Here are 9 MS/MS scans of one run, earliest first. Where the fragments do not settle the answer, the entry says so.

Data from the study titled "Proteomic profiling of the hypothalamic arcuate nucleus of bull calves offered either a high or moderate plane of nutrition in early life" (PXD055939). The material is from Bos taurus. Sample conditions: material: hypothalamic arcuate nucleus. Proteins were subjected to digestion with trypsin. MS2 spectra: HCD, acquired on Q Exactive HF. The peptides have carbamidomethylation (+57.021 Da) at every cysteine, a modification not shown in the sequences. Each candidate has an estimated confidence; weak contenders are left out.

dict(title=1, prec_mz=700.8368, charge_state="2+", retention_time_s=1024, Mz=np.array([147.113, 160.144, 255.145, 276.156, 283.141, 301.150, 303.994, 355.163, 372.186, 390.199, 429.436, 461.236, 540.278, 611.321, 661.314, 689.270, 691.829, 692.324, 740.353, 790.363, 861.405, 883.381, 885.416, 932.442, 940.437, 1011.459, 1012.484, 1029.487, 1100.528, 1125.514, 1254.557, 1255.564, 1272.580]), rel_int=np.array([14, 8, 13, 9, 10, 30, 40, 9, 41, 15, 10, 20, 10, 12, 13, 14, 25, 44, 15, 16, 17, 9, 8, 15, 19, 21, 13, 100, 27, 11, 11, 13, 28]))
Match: KGDAPAAEAEANEK (confidence 0.99)
Mods: none; Elemental formula: C57H93N17O24; Observed mass: 1399.659 Da; Stretches of unproven order: G2-D3, A9-E10
Peak identities:
- y1, 147.113
- y2, 276.156
- b3-H2O, 283.141
- b3, 301.150
- b4-NH3, 355.163
- b4, 372.186
- y3, 390.199
- y4, 461.236
- b6, 540.278
- b7, 611.321
- y6, 661.314
- p-H2O^2+, 691.829
- p-NH3^2+, 692.324
- b8, 740.353
- y7, 790.363
- y8, 861.405
- y9, 932.442
- b10, 940.437
- b11, 1011.459
- y10, 1029.487
- y11, 1100.528
- b12, 1125.514
- b13, 1254.557
- y13-NH3, 1255.564
- y13, 1272.580

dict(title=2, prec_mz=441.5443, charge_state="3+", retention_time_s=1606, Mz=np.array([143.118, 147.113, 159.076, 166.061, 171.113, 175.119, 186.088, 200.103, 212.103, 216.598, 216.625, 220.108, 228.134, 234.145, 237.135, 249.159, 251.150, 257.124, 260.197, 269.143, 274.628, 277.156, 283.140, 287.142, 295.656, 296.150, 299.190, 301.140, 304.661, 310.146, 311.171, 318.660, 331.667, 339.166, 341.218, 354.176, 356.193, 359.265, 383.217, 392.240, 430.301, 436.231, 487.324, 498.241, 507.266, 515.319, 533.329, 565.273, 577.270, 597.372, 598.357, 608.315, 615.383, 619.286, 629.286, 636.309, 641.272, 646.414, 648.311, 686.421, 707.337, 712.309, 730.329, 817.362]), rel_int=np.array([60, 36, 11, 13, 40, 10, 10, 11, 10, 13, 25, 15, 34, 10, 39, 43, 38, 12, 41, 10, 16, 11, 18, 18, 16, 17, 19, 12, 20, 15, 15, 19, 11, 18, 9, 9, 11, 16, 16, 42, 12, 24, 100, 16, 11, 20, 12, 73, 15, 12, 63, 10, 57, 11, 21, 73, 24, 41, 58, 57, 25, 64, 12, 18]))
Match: YLASASTMDHAR (confidence 0.90)
Mods: none; Elemental formula: C55H87N17O19S; Observed mass: 1321.611 Da; Stretches of unproven order: Y1-L2, A3-A5, H10-A11
Peak identities:
- y1, 175.119
- a2, 249.159
- b2, 277.156
- y3, 383.217
- y4, 498.241
- y5, 629.286
- y6, 730.329
- y7, 817.362
Likely interfering peptide: LHGQEAAQGAVLK (3+, m/z 441.25): y1 147.113, b2 251.150, y2 260.197, y3 359.265, y4 430.301, b4 436.231, y5 487.324, b5 565.273, y6 615.383, b6 636.309, y7 686.421

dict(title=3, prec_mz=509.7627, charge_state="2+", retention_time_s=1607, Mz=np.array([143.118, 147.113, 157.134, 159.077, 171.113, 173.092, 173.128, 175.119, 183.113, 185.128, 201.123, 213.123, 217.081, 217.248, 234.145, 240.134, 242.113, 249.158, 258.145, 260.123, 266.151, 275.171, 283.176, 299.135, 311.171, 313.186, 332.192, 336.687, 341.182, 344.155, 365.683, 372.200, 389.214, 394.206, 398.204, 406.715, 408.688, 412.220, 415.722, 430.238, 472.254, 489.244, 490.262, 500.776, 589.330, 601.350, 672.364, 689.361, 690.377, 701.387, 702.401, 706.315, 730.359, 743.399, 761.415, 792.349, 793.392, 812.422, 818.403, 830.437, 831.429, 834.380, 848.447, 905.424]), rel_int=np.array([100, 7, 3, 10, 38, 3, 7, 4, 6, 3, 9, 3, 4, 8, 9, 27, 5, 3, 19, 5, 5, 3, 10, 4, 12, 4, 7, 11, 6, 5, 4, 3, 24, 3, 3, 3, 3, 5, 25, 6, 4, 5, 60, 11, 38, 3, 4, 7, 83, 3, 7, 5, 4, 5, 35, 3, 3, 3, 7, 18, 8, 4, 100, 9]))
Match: LSESLEQGR (confidence 0.75); or other (confidence 0.25)
Observed mass: 1017.511 Da
Peak identities:
- a2, 173.128
- y1, 175.119
- b2-H2O, 183.113
- b2, 201.123
- y4, 489.244
- y6, 689.361
- y7, 818.403
- y8, 905.424
Likely interfering peptide: GLSATVTGGQK (2+, m/z 509.78): y1 147.113, b2 171.113, b3 258.145, y2 275.171, y3 332.192, y4 389.214, y5 490.262, y6 589.330, y7 690.377, y8 761.415, y9 848.447

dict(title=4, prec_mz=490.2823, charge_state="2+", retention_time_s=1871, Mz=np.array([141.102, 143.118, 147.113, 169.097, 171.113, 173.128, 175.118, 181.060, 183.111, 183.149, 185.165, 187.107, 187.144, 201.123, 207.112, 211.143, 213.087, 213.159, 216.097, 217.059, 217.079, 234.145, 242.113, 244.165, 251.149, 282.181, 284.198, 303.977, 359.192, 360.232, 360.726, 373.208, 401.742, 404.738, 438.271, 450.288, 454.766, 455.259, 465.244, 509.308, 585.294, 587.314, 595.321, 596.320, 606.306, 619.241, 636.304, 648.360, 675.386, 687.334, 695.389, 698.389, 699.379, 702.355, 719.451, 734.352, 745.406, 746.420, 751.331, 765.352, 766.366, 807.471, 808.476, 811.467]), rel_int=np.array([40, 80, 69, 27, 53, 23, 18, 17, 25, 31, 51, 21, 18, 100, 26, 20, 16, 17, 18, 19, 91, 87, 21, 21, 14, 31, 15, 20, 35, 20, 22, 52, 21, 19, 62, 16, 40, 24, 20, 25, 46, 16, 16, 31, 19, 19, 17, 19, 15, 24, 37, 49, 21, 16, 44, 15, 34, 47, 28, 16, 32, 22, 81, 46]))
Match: APILHVDSK (confidence 0.99)
Mods: none; Elemental formula: C44H74N12O13; Observed mass: 978.550 Da; Stretches of unproven order: H5-D7
Peak identities:
- a2, 141.102
- y1, 147.113
- b2, 169.097
- y2, 234.145
- b3, 282.181
- y8^2+, 454.766
- int(LHVD), 465.244
- y5, 585.294
- int(PILHVD), 675.386
- y6, 698.389
- b7, 746.420
- y7, 811.467
Likely interfering peptide: AVLVVHPDK (2+, m/z 489.29): b2 171.113, b3 284.198, y3 359.192, y5 595.321, y7 807.471

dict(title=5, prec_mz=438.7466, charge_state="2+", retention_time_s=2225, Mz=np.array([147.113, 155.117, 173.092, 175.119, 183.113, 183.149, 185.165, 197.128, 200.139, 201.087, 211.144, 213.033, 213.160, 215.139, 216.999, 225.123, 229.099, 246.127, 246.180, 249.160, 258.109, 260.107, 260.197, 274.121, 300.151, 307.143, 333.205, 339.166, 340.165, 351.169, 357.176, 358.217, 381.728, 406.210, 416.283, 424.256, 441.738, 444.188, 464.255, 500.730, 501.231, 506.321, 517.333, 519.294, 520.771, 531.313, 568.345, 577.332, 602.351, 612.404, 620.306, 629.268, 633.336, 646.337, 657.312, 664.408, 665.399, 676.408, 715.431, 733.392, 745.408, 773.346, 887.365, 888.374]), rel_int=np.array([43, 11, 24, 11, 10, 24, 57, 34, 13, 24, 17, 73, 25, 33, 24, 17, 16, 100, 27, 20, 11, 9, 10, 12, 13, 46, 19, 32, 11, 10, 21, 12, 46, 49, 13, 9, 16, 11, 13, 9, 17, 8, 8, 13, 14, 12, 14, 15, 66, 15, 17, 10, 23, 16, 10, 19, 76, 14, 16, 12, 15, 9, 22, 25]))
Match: AEVLLGM[+15.9949]K (confidence 0.90)
Mods: oxidation on M7; Elemental formula: C38H69N9O12S; Observed mass: 875.479 Da; Stretches of unproven order: A1-E2, G6-M7
Peak identities:
- y1, 147.113
- a2, 173.092
- b2, 201.087
- b3, 300.151
- y3, 351.169
- y4, 464.255
- y5, 577.332
- y6-CH4SO, 612.404
- y6, 676.408

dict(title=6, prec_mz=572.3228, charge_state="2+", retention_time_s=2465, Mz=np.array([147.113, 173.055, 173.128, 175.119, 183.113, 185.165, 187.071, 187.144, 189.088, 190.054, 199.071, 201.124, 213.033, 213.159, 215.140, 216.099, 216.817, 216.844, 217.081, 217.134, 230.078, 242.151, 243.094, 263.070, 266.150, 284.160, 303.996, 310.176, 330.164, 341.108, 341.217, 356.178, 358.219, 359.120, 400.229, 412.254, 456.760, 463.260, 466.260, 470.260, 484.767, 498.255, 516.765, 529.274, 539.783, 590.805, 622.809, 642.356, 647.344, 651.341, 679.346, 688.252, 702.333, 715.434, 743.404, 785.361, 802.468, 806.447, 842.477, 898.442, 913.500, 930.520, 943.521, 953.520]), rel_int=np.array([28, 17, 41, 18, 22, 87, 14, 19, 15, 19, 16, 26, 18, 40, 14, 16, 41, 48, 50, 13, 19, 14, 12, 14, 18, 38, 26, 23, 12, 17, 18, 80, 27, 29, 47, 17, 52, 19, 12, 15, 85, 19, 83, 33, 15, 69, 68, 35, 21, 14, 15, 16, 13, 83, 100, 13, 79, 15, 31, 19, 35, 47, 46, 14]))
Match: TVTVTLEPAGR (confidence 0.99)
Mods: none; Elemental formula: C49H86N14O17; Observed mass: 1142.631 Da; Stretches of unproven order: T1-V2, P8-G10
Peak identities:
- a2, 173.128
- y1, 175.119
- b2-H2O, 183.113
- b2, 201.124
- b3-H2O, 284.160
- y4, 400.229
- y9-H2O^2+, 463.260
- y5, 529.274
- y6, 642.356
- y7, 743.404
- y8, 842.477
- y9, 943.521

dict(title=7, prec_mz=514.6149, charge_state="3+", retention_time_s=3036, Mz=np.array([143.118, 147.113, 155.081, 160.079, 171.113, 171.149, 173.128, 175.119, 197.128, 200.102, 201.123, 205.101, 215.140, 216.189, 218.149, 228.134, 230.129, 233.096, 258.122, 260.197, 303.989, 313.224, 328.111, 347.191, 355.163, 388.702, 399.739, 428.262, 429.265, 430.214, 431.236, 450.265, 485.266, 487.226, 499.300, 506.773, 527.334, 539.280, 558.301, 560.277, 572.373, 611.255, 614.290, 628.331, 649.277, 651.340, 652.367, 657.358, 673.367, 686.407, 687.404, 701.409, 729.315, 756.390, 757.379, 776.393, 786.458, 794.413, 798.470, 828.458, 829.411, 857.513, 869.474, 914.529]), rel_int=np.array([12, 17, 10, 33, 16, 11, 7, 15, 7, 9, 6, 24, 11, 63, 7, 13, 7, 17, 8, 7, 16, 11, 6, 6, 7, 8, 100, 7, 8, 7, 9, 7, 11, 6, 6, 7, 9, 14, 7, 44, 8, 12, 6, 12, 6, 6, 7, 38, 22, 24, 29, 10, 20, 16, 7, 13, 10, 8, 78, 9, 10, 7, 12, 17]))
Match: KQEELQLLEQQR (confidence 0.99)
Mods: none; Elemental formula: C65H112N20O23; Observed mass: 1540.823 Da; Stretches of unproven order: K1-L5
Peak identities:
- y1, 175.119
- y3, 431.236
- y4, 560.277
- b5, 628.331
- y5, 673.367
- b6, 756.390
- b7, 869.474

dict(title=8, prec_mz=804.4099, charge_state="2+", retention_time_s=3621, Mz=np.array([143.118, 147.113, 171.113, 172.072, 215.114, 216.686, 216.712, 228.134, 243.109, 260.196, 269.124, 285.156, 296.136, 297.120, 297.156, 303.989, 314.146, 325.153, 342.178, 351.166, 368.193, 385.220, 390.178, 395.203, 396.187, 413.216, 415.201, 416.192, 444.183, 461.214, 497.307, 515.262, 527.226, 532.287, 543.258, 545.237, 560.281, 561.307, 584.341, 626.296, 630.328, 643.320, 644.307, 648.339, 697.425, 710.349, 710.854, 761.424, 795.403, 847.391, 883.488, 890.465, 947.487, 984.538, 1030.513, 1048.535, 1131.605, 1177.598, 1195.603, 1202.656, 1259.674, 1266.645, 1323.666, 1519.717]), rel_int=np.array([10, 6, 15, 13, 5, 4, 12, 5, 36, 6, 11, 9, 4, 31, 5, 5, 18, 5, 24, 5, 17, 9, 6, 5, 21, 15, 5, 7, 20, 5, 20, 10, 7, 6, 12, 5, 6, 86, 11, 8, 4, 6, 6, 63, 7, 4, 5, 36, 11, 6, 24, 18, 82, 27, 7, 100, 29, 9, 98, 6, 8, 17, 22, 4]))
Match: VANGAFTGEISPGM[+15.9949]IK (confidence 0.99)
Mods: oxidation on M14; Elemental formula: C70H114N18O23S; Observed mass: 1606.805 Da; Stretches of unproven order: V1-A2, P12-M14
Peak identities:
- a2, 143.118
- y1, 147.113
- b2, 171.113
- int(NG), 172.072
- int(ANG), 243.109
- y2, 260.196
- b3, 285.156
- int(ANGA), 314.146
- b4-NH3, 325.153
- b4, 342.178
- a5, 385.220
- int(NGAF), 390.178
- b5-H2O, 395.203
- b5-NH3, 396.187
- b5, 413.216
- int(PGM[+15.9949]I), 415.201
- y5-CH4SO, 497.307
- a6, 532.287
- b6-NH3, 543.258
- b6, 560.281
- y5, 561.307
- y6-CH4SO, 584.341
- y6-H2O, 630.328
- b7-H2O, 643.320
- b7-NH3, 644.307
- y6, 648.339
- y7-CH4SO, 697.425
- y14-H2O^2+, 710.349
- y14-H2O^2+ isotope, 710.854
- y7, 761.424
- p-H2O^2+, 795.403
- b9, 847.391
- y9-CH4SO, 883.488
- y8, 890.465
- y9, 947.487
- y10-CH4SO, 984.538
- y10, 1048.535
- y11-CH4SO, 1131.605
- y11-H2O, 1177.598
- y11, 1195.603
- y12, 1266.645
- y13, 1323.666

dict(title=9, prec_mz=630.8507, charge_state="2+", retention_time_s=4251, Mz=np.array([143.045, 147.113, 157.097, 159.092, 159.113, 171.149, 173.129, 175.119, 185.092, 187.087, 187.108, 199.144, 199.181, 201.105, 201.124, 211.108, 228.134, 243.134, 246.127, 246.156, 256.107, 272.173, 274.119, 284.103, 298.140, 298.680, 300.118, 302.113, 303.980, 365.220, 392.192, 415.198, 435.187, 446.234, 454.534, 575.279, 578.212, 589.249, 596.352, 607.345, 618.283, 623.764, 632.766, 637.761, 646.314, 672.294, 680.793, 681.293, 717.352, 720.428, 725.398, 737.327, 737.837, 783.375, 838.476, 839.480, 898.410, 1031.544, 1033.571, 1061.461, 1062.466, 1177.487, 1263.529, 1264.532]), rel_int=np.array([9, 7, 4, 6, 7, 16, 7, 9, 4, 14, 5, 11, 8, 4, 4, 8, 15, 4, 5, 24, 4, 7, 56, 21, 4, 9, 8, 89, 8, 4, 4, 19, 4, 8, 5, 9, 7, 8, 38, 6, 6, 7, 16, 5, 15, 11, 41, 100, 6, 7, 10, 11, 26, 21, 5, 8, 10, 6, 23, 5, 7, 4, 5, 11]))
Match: VQNAQLLEAFK (confidence 0.90)
Mods: none; Elemental formula: C57H93N15O17; Observed mass: 1259.687 Da; Stretches of unproven order: V1-Q2, N3-Q5, L7-E8, A9-F10
Peak identities:
- y1, 147.113
- b2-NH3, 211.108
- b2, 228.134
- y3, 365.220
- y5, 607.345
- y6, 720.428
- y9, 1033.571
Likely interfering peptide: DWILPSDYDHAEAEAR (3+, m/z 629.95): y1 175.119, y2 246.156, b2 302.113, b3 415.198, y4 446.234, y5 575.279, y6 646.314, y7 783.375, y9 1061.461, y11 1263.529